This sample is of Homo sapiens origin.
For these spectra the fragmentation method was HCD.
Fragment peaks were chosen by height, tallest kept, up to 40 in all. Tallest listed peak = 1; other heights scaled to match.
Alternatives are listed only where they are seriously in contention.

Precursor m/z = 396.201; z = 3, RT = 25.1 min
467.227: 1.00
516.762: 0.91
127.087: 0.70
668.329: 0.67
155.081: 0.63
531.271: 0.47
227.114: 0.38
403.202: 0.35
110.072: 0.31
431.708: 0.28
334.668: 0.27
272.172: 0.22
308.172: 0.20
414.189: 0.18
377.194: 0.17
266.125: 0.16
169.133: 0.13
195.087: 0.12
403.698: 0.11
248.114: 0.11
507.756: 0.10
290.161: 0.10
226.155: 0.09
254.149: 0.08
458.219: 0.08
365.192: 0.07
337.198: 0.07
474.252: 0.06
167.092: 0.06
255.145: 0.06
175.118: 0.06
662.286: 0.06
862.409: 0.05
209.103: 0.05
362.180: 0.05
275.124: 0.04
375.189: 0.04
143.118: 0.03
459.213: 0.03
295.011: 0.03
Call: GPVAGHHQMPR, high
PTMs: none
Theoretical neutral mass: 1185.5825 Da
Matched intensity: 80%
Protein: Protein transport protein Sec31A (SEC31A, O94979)
Position in protein: 815-825
Neutral mass: 1185.581 Da
What each peak is: y1 (175.118), y2 (272.172), y4 (531.271), y5 (668.329), y5^2 (334.668), y6^2 (403.202), y7 (862.409), y7^2 (431.708), y8^2 (467.227), y9^2 (516.762), y10^3 (377.194), b2 (155.081), b3 (254.149), b9^2 (458.219), y2-NH3 (255.145), a2 (127.087), a3 (226.155), int(GH-CO) (167.092), int(GH) (195.087), int(HQ) (266.125), int(HH) (275.124), int(VAGH) (365.192), immonium H (110.072)